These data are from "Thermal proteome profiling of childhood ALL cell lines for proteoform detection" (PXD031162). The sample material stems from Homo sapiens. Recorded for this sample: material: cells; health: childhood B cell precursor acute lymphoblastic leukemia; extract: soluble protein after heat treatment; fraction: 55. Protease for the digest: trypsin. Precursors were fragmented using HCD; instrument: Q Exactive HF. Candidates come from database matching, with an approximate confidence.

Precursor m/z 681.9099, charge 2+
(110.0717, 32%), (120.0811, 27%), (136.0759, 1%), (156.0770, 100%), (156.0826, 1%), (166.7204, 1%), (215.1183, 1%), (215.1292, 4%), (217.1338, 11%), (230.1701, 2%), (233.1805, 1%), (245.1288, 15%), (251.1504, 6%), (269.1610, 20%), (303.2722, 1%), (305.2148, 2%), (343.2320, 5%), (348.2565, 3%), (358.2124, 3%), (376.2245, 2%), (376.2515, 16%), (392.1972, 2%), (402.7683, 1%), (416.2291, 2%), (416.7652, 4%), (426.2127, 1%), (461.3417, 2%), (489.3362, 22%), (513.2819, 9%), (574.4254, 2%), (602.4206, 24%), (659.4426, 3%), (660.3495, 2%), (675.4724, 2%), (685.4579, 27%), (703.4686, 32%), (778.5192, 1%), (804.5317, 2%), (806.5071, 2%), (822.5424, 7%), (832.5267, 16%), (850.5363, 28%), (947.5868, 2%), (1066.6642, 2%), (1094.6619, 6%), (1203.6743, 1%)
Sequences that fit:
* [TMTpro]-ALLTFPFLH - high
PTMs: a TMTpro tag on the N-terminus; Chemical formula: C62[13C]7H104N12[15N]2O14; Precursor error: +1.5 ppm; Explained intensity: 92%; Cleavages seen: 8 of 8; Taxon: Homo sapiens; Neutral mass: 1361.805 Da; Order taken from the database: none
Marked peaks:
156.0770  y1
703.4686  b4
110.0717  imm H
850.5363  b5
120.0811  imm F
685.4579  b4-18
602.4206  b3
489.3362  b2
269.1610  y2
376.2515  b1
832.5267  b5-18
245.1288  int. FP
217.1338  int. FP-28
513.2819  y4
822.5424  a5
1094.6619  b7
251.1504  y2-18
348.2565  a1
358.2124  int. PFL
1066.6642  a7
574.4254  a3
461.3417  a2
305.2148  intact tag
660.3495  y5
947.5868  b6
675.4724  a4
392.1972  int. FPF
416.2291  y3